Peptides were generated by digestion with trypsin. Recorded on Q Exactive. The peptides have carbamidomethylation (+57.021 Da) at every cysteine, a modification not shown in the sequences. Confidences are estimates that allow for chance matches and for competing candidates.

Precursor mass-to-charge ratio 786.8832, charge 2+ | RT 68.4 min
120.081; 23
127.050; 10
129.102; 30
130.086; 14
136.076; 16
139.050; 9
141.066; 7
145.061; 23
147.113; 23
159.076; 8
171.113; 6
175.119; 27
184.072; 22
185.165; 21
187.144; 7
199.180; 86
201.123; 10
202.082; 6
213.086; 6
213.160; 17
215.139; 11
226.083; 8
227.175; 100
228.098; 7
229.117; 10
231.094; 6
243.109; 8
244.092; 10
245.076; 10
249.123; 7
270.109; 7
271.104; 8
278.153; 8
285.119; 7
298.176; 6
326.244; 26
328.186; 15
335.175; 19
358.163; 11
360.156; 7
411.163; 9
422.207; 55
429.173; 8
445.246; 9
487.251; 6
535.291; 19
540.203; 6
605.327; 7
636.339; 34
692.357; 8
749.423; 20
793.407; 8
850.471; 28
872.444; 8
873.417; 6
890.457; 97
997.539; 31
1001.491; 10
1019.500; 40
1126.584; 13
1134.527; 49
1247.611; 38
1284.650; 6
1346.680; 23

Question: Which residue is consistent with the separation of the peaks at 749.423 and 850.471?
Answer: A difference of 101.048 is observed; it matches threonine (T), residue mass 101.048.

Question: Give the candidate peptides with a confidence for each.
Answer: GSGSGTEFTLTISGMK (confidence 99%)

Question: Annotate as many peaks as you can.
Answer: 147.113 y1, 278.153 y2, 335.175 y3, 422.207 y4, 535.291 y5, 636.339 y6, 749.423 y7, 850.471 y8, 997.539 y9, 1126.584 y10, 1284.650 y12, 145.061 b2, 202.082 b3, 129.102 y1-H2O, 130.086 y1-NH3, 127.050 b2-H2O, 184.072 b3-H2O, 271.104 b4-H2O, 429.173 b6-H2O, 120.081 immonium F
Likely also present: LIVLDEPTSSLTER (2+, m/z 786.93): 175.119 y1, 227.175 b2, 326.244 b3, 605.327 y5, 692.357 y6, 793.407 y7, 890.457 y8, 1019.500 y9, 1134.527 y10, 1247.611 y11, 1346.680 y12